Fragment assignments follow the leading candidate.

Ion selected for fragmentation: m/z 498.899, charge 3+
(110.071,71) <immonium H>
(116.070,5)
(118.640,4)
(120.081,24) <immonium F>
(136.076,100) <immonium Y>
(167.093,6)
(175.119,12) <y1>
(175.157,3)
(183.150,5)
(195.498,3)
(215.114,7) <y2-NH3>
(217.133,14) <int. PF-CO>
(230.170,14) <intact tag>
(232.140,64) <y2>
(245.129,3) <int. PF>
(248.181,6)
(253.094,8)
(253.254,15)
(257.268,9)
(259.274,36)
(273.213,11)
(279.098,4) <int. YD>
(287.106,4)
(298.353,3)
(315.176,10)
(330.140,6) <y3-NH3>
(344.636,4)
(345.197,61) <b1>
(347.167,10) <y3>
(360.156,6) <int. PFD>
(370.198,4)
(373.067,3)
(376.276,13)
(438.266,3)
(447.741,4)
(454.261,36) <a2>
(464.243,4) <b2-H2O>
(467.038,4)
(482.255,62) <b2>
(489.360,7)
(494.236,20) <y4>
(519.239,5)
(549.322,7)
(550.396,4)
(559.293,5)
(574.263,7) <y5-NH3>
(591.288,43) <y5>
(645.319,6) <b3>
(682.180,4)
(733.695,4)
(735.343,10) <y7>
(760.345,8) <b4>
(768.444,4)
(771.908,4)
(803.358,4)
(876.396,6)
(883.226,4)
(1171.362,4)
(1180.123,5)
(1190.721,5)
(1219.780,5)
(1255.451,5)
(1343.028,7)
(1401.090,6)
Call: [TMT6plex]-DHYDGSPFDGR
ID confidence: 0.99
Other possibilities: none close
Elemental formula: C62[13C]4H92N17[15N]O22
Backbone bonds with an ion: 9 of 10
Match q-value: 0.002
Residues whose order the peaks leave open: G5-S6

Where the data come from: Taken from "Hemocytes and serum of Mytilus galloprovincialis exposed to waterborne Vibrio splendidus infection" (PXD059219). Material from Mytilus galloprovincialis was analysed. Proteolysis was carried out with trypsin. Data acquired on LTQ Orbitrap Elite.